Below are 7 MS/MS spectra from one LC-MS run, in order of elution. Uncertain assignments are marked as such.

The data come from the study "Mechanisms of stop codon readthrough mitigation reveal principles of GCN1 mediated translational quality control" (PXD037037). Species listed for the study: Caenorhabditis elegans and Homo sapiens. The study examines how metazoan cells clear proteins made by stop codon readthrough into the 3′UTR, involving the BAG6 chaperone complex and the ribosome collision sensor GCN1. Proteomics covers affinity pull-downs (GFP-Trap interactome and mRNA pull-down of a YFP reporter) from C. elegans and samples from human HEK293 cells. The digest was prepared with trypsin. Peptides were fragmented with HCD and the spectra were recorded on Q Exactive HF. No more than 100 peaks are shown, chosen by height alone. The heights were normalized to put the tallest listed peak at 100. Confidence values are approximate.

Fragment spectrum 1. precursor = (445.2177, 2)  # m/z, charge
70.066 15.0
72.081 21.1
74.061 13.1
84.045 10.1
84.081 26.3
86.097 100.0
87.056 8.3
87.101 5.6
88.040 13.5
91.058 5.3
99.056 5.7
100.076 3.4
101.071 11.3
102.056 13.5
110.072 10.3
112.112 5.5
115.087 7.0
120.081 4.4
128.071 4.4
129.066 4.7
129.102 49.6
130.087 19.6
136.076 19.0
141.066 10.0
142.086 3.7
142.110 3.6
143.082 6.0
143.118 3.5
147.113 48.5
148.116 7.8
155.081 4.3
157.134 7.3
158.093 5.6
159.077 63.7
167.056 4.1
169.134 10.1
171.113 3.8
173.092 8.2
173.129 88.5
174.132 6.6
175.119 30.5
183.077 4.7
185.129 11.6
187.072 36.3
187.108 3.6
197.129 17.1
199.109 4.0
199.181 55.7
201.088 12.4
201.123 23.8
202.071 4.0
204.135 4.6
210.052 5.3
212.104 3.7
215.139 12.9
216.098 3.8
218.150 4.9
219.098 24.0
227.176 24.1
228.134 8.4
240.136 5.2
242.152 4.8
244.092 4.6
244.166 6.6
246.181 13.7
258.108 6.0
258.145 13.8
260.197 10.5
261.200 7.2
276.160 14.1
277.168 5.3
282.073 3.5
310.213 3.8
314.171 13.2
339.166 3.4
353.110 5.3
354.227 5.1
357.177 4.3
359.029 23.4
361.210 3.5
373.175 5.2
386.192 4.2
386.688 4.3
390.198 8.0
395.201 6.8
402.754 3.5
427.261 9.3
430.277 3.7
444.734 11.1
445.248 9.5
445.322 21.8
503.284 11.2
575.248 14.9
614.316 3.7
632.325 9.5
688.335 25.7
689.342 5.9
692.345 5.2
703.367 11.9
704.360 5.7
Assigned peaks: 84.045 imm(E-H2O), 84.081 imm(K-NH3), 86.097 imm(L/I), 87.056 imm(N), 87.101 imm(L/I) M+1, 88.040 a1, 102.056 imm(E), 129.102 y1-H2O, 130.087 y1-NH3, 147.113 y1, 148.116 y1 M+1, 159.077 a2, 187.072 b2, 258.108 b3, 258.145 y2-H2O, 276.160 y2, 314.171 int. AEL, 339.166 int. ELN-H2O, 357.177 int. ELN, 373.175 y3-NH3, 390.198 y3, 503.284 y4, 614.316 y5-H2O, 632.325 y5, 703.367 y6
First choice: DAAELNEK
Assignment confidence: 90%
Competing matches: none found
Mass error: +2.2 ppm; Cleavages seen: 6 of 7; Order not shown by the fragments: D1-A2

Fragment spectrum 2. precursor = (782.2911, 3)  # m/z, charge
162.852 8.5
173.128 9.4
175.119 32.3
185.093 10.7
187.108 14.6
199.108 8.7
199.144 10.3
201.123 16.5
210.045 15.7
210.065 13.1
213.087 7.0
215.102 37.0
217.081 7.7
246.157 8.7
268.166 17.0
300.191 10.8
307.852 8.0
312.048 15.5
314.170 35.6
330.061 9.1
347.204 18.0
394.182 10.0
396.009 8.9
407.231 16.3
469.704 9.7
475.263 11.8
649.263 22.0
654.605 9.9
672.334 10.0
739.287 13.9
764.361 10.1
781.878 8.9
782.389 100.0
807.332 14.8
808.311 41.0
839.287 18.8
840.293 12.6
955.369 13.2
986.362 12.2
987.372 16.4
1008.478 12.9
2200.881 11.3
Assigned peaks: none
First choice: unidentified

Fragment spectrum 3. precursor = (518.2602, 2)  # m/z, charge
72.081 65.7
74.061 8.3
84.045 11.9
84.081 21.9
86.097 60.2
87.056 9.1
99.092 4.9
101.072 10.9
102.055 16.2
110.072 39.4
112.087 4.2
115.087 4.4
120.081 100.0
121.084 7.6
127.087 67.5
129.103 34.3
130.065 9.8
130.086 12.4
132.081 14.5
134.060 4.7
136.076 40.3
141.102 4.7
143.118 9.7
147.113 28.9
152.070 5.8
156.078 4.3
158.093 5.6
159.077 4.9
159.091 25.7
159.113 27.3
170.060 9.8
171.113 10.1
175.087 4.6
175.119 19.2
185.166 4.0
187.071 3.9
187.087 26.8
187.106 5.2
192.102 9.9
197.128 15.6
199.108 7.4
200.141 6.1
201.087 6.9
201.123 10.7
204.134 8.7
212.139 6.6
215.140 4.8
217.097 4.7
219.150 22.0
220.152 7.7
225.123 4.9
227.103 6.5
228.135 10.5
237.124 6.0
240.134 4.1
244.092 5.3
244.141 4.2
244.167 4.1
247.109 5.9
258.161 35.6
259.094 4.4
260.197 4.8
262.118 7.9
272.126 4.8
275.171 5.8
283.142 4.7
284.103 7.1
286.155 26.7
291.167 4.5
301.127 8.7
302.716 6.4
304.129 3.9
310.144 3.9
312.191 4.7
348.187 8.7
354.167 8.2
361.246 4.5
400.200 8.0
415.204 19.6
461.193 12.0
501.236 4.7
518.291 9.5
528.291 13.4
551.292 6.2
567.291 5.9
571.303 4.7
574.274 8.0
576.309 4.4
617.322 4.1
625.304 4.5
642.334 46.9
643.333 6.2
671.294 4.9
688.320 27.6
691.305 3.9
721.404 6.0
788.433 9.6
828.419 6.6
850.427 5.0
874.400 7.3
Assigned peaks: 72.081 imm(V), 74.061 imm(T), 84.081 imm(K-NH3), 87.056 imm(N), 120.081 imm(F), 121.084 imm(F) M+1, 129.103 y1-H2O, 130.086 y1-NH3, 147.113 y1, 187.106 y2-NH3, 201.123 b2, 204.134 y2, 244.092 int. DAG, 275.171 y3, 671.294 y7-NH3, 688.320 y7
First choice: VTFNSPDAGK
Assignment confidence: 80%
Competing matches: none found

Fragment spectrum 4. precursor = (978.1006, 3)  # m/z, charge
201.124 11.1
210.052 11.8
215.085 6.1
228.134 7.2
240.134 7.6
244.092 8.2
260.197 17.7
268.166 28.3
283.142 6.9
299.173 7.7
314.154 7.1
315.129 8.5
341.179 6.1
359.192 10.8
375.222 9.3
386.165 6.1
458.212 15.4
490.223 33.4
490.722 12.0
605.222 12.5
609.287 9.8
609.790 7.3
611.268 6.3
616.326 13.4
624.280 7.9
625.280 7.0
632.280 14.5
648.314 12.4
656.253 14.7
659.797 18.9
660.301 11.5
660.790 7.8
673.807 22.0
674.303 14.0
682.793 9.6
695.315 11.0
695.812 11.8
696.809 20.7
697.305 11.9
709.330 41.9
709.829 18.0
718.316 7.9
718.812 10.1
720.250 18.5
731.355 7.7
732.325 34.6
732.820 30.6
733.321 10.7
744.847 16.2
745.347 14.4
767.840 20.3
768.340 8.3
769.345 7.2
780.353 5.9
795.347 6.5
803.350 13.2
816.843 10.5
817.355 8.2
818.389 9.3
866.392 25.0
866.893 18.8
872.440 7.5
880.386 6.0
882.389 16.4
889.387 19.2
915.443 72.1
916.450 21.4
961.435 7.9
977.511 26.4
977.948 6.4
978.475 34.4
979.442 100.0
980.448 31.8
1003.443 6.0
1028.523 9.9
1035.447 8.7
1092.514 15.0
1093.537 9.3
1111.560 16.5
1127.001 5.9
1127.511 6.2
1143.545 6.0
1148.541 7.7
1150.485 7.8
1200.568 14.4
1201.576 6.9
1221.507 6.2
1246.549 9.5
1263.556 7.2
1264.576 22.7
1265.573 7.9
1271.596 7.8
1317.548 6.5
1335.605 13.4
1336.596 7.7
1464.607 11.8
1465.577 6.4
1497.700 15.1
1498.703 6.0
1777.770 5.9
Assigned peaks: none
First choice: no confident match

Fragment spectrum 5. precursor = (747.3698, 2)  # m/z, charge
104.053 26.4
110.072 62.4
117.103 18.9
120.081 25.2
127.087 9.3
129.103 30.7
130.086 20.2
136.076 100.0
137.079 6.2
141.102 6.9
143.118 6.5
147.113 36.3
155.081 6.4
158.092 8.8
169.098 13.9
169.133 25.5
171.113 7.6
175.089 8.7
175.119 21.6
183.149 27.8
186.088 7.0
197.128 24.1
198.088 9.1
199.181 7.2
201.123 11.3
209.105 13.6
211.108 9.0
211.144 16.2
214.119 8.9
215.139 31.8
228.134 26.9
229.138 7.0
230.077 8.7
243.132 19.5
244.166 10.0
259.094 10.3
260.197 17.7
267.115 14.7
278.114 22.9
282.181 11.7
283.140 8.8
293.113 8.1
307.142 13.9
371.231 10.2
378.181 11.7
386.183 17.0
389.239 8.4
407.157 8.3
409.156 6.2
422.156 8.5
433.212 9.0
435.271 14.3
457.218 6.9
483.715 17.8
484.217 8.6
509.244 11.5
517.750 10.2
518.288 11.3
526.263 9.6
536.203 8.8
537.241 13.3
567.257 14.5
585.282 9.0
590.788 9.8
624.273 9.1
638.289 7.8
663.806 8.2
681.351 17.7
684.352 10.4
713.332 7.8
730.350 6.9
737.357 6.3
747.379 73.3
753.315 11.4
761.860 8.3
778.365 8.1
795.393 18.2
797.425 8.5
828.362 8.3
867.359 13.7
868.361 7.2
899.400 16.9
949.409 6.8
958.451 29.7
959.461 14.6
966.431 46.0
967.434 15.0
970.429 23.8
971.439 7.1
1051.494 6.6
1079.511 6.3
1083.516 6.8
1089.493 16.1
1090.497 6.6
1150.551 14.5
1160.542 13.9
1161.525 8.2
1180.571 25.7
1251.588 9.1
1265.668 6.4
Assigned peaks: 104.053 imm(M), 136.076 imm(Y), 137.079 imm(Y) M+1, 158.092 y1-NH3, 175.119 y1, 215.139 a2, 243.132 b2, 282.181 int. IAP, 590.788 y10++, 828.362 y6, 899.400 y7, 970.429 y8, 971.439 y8 M+1, 1083.516 y9, 1180.571 y10, 1251.588 y11
First choice: EIAPLAATEEMYR
Assignment confidence: 95%
Competing matches: none found
Mass error: +1.2 ppm; Cleavages seen: 7 of 12; Order not shown by the fragments: E1-I2, T8-Y12

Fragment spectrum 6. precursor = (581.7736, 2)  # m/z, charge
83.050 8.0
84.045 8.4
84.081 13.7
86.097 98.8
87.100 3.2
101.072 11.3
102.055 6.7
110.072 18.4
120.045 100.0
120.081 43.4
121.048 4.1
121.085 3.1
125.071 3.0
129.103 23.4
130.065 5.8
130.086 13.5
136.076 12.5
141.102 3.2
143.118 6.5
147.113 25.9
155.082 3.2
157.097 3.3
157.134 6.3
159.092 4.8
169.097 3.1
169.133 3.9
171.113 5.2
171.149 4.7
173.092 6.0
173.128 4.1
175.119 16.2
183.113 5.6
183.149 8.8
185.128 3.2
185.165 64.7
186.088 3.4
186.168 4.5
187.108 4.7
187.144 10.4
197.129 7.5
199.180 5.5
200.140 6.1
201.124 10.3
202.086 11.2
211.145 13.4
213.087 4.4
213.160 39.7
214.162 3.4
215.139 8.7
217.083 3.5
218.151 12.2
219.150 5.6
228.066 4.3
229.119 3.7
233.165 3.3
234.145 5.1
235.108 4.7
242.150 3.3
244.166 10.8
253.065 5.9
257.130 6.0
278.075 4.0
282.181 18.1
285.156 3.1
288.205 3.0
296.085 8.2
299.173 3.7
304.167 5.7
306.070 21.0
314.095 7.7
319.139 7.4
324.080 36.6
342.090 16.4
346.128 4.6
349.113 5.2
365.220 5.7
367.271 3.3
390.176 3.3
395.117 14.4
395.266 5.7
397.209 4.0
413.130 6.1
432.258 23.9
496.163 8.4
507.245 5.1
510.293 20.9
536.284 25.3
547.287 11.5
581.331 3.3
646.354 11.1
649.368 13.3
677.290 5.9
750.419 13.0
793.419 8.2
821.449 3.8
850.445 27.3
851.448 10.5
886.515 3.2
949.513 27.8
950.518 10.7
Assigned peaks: none
First choice: not identified
A peptide near this m/z would explain some peaks: LVVGFVDGSIR, charge 2, m/z 581.34; its peaks: 175.119 y1, 213.160 b2, 288.205 y2, 432.258 y4, 547.287 y5, 646.354 y6, 793.419 y7, 850.445 y8, 949.513 y9

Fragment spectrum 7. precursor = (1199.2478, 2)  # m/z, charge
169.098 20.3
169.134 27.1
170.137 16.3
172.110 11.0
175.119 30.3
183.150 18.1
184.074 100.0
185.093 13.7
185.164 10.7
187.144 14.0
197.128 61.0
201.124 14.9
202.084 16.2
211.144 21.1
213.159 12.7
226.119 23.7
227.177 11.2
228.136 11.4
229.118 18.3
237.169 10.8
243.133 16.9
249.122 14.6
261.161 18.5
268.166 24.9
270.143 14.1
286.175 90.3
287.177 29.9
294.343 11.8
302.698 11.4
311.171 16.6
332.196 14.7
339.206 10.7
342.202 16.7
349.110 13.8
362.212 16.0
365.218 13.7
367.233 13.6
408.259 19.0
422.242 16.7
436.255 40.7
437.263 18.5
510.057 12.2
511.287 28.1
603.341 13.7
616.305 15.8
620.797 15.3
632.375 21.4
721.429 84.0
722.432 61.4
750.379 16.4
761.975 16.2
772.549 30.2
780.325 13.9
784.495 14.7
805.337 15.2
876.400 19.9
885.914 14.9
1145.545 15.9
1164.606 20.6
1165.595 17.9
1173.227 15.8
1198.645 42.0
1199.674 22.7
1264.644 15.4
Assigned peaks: none
First choice: none found